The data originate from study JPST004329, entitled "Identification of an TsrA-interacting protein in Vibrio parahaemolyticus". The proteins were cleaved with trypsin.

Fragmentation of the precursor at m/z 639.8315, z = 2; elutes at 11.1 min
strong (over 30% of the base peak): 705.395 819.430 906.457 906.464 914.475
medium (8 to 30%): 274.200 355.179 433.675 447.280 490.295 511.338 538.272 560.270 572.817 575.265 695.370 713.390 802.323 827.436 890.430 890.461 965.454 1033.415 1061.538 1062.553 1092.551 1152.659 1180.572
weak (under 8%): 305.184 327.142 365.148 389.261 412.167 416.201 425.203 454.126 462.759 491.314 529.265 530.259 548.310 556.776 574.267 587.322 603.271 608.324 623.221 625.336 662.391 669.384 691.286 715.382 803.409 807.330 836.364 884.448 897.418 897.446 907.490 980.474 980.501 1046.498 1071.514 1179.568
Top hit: VSWSNQSTLTR
Assignment confidence: 0.99
Mods: none; Chemical formula: C54H87N17O19; Theoretical neutral mass: 1277.6364 Da; Precursor mass error: +9.4 ppm; Share of listed intensity explained: 36%; Bonds covered: 6 of 10; Observed mass: 1277.648 Da; Order not shown by the fragments: Q6-S7, T8-R11
Peak identities: 490.295 [y4], 705.395 [y6], 819.430 [y7], 906.464 [y8], 1092.551 [y9], 1179.568 [y10], 574.267 [b5], 538.272 [y9-NH3^2+], 355.179 [b3-H2O], 1180.572 [y10 isotope]